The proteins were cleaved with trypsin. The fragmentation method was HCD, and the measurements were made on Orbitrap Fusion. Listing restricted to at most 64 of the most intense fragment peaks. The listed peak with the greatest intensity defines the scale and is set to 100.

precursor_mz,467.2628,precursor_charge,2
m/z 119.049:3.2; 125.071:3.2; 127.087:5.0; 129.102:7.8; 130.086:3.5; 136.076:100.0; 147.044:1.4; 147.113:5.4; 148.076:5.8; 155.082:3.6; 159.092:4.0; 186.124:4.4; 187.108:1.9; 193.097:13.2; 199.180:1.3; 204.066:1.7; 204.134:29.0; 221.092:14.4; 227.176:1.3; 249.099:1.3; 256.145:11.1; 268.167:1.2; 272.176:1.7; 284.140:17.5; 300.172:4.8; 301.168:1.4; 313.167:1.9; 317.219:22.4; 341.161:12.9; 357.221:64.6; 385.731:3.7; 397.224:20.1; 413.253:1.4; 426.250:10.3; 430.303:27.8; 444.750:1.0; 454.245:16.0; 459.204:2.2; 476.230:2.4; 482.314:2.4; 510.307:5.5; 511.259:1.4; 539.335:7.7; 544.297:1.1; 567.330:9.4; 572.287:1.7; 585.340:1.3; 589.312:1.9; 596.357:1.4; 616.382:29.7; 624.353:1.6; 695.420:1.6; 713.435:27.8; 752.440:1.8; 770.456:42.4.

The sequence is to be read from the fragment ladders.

The precursor's neutral mass is 932.511 Da, given m/z 467.2628 and charge 2+.

y series from the C-terminal end, starting value H2O + H+ (19.018):
y1 147.113: +128.095 = K
y2 204.134: +57.021 = G
y3 317.219: +113.085 = L/I
y4 430.303: +113.084 = L/I
y5 616.382: +186.079 = W
y6 713.435: +97.053 = P
y7 770.456: +57.021 = G
Step from the last y ion to MH+: 163.06 = Y

The match is the peptide YGPWLIGK. Its calculated mass is 932.512 Da. The masses do not tell L from I, so that choice is not read from the ladders.

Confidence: high
Peak assignments:
- int. GP-CO, 127.087
- y1-H2O, 129.102
- y1-NH3, 130.086
- imm Y, 136.076
- y1, 147.113
- int. GP, 155.082
- imm W, 159.092
- y2-H2O, 186.124
- y2-NH3, 187.108
- a2, 193.097
- int. LI-CO, 199.180
- y2, 204.134
- b2, 221.092
- int. LI, 227.176
- int. PW-CO, 256.145
- int. WL-CO, 272.176
- int. PW, 284.140
- int. WL, 300.172
- y3, 317.219
- int. GPW, 341.161
- y6^2+, 357.221
- y7^2+, 385.731
- int. PWL, 397.224
- int. WLI, 413.253
- y4, 430.303
- int. GPWL, 454.245
- int. PWLI, 510.307
- int. PWLIG, 567.330
- y5, 616.382
- y6, 713.435
- y7, 770.456